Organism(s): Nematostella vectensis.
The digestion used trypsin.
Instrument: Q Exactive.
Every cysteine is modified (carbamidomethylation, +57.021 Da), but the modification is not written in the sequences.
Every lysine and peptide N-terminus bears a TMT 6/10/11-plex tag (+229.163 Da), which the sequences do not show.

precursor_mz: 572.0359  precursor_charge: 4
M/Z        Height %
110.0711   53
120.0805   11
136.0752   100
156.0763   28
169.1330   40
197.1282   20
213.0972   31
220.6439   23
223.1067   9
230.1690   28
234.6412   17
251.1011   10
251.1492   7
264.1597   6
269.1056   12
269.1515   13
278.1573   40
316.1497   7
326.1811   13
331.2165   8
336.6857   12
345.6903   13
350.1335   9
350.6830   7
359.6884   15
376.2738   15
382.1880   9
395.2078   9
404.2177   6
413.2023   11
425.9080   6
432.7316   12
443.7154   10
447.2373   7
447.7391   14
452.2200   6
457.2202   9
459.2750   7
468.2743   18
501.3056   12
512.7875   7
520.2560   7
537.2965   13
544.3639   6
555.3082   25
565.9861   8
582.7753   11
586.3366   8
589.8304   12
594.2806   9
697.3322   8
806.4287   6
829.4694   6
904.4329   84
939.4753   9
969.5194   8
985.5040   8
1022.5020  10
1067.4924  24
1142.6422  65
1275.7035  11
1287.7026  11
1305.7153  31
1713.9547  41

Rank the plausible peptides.
THSYADYPVTDVLHMIGH [0.99]

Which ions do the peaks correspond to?
H immonium 110.0711
Y immonium 136.0752
y1 156.0763
PV-CO internal 169.1330
PV internal 197.1282
y2 213.0972
SY-CO internal 223.1067
cleaved tag 230.1690
b2²⁺ 234.6412
SY internal 251.1011
LH internal 251.1492
HM internal 269.1056
b3-H2O²⁺ 269.1515
b3²⁺ 278.1573
VTD internal 316.1497
y3 326.1811
b1 331.2165
YAD internal 350.1335
b4-H2O²⁺ 350.6830
b4²⁺ 359.6884
LHM internal 382.1880
b5²⁺ 395.2078
PVTD internal 413.2023
b6-H2O²⁺ 443.7154
y4 457.2202
b2 468.2743
b3-H2O 537.2965
b3 555.3082
b8²⁺ 582.7753
y5 594.2806
y7 806.4287
b6 904.4329
y9 1022.5020
b7 1067.4924

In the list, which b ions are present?
b1, b2, b3, b4, b5, b6, b7 and b8.

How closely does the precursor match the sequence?
The calculated m/z comes out at 572.0360, for an error of -0.2 ppm.